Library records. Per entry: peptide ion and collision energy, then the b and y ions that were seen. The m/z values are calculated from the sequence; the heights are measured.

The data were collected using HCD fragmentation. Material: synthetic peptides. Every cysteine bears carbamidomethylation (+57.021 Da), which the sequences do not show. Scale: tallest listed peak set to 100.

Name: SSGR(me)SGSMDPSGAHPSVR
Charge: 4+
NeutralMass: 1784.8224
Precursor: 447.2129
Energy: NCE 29
mz: [175.071,175.119,229.640,298.169,303.163,317.151,361.219,362.198,402.210,405.714,440.185,454.241,458.272,489.242,511.754,537.927,546.263,566.937,595.331,633.295,666.368,723.390,764.336,810.422,879.362,907.474]
y: [8,6,10,8,25,1,5,11,2,32,6,100,60,1,14,18,9,15,14,26,4,15,8,16,16,3]
ion: ["b2","y1","y4^2+","y5^2+","y9^3+","b7^2+","y3","y7^2+","b4","y8^2+","b9^2+","y9^2+","y4","b5","y10^2+","y16^3+","b6","y17^3+","y5","b7","y6","y7","b8","y8","b9","y9"]

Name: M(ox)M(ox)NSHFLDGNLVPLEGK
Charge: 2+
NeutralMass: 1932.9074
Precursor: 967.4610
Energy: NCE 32
mz: [147.113,204.134,295.078,333.177,446.261,496.153,543.314,590.232,633.212,642.382,646.774,780.280,893.364,926.531,1008.391,1041.557,1154.642,1179.456,1292.540,1391.608]
y: [2,15,3,20,6,2,100,8,4,6,6,4,3,3,3,3,3,5,6,8]
ion: ["y1","y2","b2","y3","y4","b4","y5","b10^2+","b5","y6","b11^2+","b6","b7","y9","b8","y10","y11","b10","b11","b12"]

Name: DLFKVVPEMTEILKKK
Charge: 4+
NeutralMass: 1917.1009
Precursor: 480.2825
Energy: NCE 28
mz: [147.113,229.118,275.208,315.239,351.713,376.187,400.239,403.303,406.237,430.284,495.804,504.282,514.981,516.387,560.326,564.004,603.350,608.852,629.471,658.386,702.419,707.921,758.513,859.561,990.602]
y: [8,16,2,2,1,3,14,2,66,5,15,9,3,3,13,34,43,100,2,7,19,10,2,3,3]
ion: ["y1","b2","y2","y5^2+","b6^2+","b3","b7^2+","y3","y10^3+","y7^2+","y8^2+","b4","y13^3+","y4","y9^2+","y14^3+","b5","y10^2+","y5","y11^2+","b6","y12^2+","y6","y7","y8"]

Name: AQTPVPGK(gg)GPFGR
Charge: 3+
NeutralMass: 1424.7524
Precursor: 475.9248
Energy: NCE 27
mz: [175.119,200.103,232.140,238.634,267.145,301.151,379.209,388.214,416.725,465.251,476.262,497.272,514.785,533.283,563.312,613.836,651.346,775.421,832.442,929.495,1028.564]
y: [3,27,2,3,2,11,3,2,1,100,24,2,8,27,18,30,1,2,5,43,2]
ion: ["y1","b2","y2","y4^2+","y5^2+","b3","y3","y6^2+","y7^2+","y8^2+","y4","b5","y9^2+","y5","y10^2+","y11^2+","b7","y6","y7","y8","y9"]

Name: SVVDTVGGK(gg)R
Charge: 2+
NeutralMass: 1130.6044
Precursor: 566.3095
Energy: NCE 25
mz: [175.119,187.108,286.176,366.212,401.203,423.725,473.259,474.278,502.251,531.300,601.319,630.368,731.416,846.443,945.511]
y: [7,65,20,5,13,4,66,16,15,100,7,44,37,87,71]
ion: ["y1","b2","b3","y6^2+","b4","y7^2+","y8^2+","y3","b5","y4","b6","y5","y6","y7","y8"]

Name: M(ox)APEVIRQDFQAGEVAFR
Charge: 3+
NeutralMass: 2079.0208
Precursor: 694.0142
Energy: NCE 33
mz: [175.119,219.080,322.187,393.224,445.175,492.293,621.336,678.357,712.357,749.394,768.900,818.434,877.453,882.955,931.481,967.000,1024.521,1056.514,1139.548,1267.607]
y: [12,20,3,5,1,11,6,20,5,22,9,21,7,15,100,7,10,2,3,3]
ion: ["y1","b2","y2","y3","b4","y4","y5","y6","y12^2+","y7","y13^2+","y14^2+","y8","y15^2+","y16^2+","y17^2+","y9","b9","y10","y11"]

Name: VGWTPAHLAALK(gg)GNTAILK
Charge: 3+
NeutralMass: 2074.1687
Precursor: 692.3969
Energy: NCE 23
mz: [147.113,157.097,260.197,343.176,444.224,467.251,479.788,502.769,536.330,559.311,571.848,680.380,716.430,816.483,851.955,867.007,908.497,933.494,958.568,960.047,965.039,988.557,1004.531,1117.615]
y: [7,6,7,13,19,2,11,4,12,4,7,23,27,100,8,44,15,4,12,16,7,31,10,8]
ion: ["y1","b2","y2","b3","b4","b9^2+","y8^2+","b10^2+","y9^2+","b11^2+","y10^2+","b12^2+","y7","y15^2+","b16^2+","y16^2+","b17^2+","b9","y8","y17^2+","b18^2+","y18^2+","b10","b11"]

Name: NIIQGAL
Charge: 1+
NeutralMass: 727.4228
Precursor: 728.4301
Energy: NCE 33
mz: [132.102,203.139,228.134,260.160,341.218,388.219,469.277,501.303,526.298,597.336]
y: [9,6,100,3,40,21,5,10,9,7]
ion: ["y1","y2","b2","y3","b3","y4","b4","y5","b5","b6"]

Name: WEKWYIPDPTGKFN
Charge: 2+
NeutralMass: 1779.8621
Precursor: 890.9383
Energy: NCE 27
mz: [133.061,280.129,316.129,408.224,444.224,465.246,566.293,630.303,663.346,733.377,751.377,778.373,793.367,797.899,824.912,875.426,906.451,988.510,1118.531,1151.573,1316.631,1337.652,1373.652,1465.747]
y: [3,6,19,3,15,7,2,23,54,26,4,6,22,4,15,100,64,26,17,22,3,18,3,4]
ion: ["y1","y2","b2","y3","b3","y4","y5","b4","y6","y12^2+","b12^2+","y7","b5","y13^2+","b13^2+","y8","b6","y9","b8","y10","b10","y11","b11","y12"]